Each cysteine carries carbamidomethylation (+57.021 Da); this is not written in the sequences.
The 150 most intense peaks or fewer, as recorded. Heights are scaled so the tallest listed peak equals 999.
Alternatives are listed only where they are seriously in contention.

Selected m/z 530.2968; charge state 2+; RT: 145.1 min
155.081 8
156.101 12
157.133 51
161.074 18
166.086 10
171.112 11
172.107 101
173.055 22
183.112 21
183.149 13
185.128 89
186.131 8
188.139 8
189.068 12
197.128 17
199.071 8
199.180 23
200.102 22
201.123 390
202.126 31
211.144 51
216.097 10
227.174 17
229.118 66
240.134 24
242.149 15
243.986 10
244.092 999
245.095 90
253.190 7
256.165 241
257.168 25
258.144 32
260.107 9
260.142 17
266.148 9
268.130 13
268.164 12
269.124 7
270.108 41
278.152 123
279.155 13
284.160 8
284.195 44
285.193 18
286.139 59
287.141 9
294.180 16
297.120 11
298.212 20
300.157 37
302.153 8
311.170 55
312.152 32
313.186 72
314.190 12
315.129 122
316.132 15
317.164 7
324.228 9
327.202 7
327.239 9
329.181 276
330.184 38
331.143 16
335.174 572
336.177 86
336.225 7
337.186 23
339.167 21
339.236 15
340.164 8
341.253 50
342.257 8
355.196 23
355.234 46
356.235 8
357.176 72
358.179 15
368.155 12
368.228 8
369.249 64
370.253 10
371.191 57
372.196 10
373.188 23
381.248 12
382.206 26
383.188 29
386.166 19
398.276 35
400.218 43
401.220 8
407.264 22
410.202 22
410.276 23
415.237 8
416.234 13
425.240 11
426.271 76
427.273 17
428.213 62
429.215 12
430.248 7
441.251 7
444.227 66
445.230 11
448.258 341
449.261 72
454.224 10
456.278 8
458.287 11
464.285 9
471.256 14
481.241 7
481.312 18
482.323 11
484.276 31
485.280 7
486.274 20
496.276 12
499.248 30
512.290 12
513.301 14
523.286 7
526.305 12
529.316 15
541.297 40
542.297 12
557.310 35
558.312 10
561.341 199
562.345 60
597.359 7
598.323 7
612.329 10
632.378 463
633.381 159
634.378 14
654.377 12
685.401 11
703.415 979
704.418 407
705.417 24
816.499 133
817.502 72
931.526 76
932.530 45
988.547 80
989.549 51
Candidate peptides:
- AGDIAALIGMK [0.99]
Mods: none; Formula: C46H82N12O14S; Precursor mass error: -0.3 ppm; Explained intensity: 80%; Measured neutral mass: 1058.579 Da; Residues whose order the peaks leave open: M10-K11
Ions assigned: 278.152 is y(2); 335.174 is y(3); 448.258 is y(4); 561.341 is y(5); 632.378 is y(6); 703.415 is y(7); 816.499 is y(8); 931.526 is y(9); 988.547 is y(10); 244.092 is b(3); 357.176 is b(4); 428.213 is b(5); 499.248 is b(6); 612.329 is b(7); 260.142 is y(2)-18; 317.164 is y(3)-18; 430.248 is y(4)-18; 339.167 is b(4)-18; 410.202 is b(5)-18; 481.241 is b(6)-18; 216.097 is a(3); 329.181 is a(4); 400.218 is a(5); 471.256 is a(6); 157.133 is IA-28 internal; 161.074 is GM-28 internal; 171.112 is IG internal; 173.055 is GD internal; 185.128 is IA internal; 189.068 is GM internal; 199.180 is LI-28 internal; 201.123 is DI-28 internal; 227.174 is LI internal; 229.118 is DI internal; 256.165 is IAA internal; 284.195 is LIG internal; 286.139 is GDI internal; 298.212 is ALI internal; 300.157 is DIA internal; 302.153 is IGM internal; 355.234 is ALIG internal; 369.249 is IAAL internal; 371.191 is DIAA internal; 415.237 is LIGM internal; 186.131 is IA internal 13C; 202.126 is DI-28 internal 13C; 245.095 is b(3) 13C; 257.168 is IAA internal 13C; 279.155 is y(2) 13C; 287.141 is GDI internal 13C; 330.184 is a(4) 13C; 336.177 is y(3) 13C; 356.235 is ALIG internal 13C; 358.179 is b(4) 13C; 370.253 is IAAL internal 13C; 372.196 is DIAA internal 13C; 401.220 is a(5) 13C; 429.215 is b(5) 13C; 449.261 is y(4) 13C; 562.345 is y(5) 13C; 633.381 is y(6) 13C; 704.418 is y(7) 13C; 705.417 is y(7) 13C2; 817.502 is y(8) 13C; 932.530 is y(9) 13C; 989.549 is y(10) 13C

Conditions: This one is from Pseudomonas aeruginosa PAO1. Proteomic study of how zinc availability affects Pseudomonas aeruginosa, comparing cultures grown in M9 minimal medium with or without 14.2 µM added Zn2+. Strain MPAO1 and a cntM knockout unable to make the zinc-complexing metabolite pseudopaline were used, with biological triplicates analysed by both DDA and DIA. The sample: material: cells; medium: M9 minimal medium; time: 16 h (mid-log phase). The digest was prepared with trypsin. The instrument used was Q Exactive.